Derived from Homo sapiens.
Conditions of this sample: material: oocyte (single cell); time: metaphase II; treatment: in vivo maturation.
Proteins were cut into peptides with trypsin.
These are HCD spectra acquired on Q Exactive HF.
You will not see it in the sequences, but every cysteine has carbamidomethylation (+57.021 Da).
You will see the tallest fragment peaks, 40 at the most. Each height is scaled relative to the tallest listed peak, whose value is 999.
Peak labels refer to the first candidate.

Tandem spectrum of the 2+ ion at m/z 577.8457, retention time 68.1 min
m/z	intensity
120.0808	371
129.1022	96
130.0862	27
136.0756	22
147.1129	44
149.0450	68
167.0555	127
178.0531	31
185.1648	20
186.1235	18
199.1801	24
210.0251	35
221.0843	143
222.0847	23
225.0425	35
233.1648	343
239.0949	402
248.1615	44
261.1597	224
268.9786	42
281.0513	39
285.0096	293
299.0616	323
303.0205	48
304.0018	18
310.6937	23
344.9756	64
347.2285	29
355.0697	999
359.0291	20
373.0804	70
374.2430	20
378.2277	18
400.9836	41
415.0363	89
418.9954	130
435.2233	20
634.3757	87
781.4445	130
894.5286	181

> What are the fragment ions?
147.1129 = y1 +K | 248.1615 = y2 +T | 347.2285 = y3 +V | 634.3757 = y6 +SSL | 781.4445 = y7 +F | 894.5286 = y8 +L | 261.1597 = b2 +FL | 374.2430 = b3 +L | 129.1022 = y1-H2O | 130.0862 = y1-NH3 | 233.1648 = a2 | 435.2233 = internal LFSS | 120.0808 = Imm-F

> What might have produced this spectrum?
FLLFSSLVTK (prob. 0.99)

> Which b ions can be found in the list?
b2 and b3.

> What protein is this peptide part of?
BOS complex subunit NOMO1 (NOMO1, Q15155), residues 235 to 244; the same sequence is also encoded elsewhere (other genes: 2).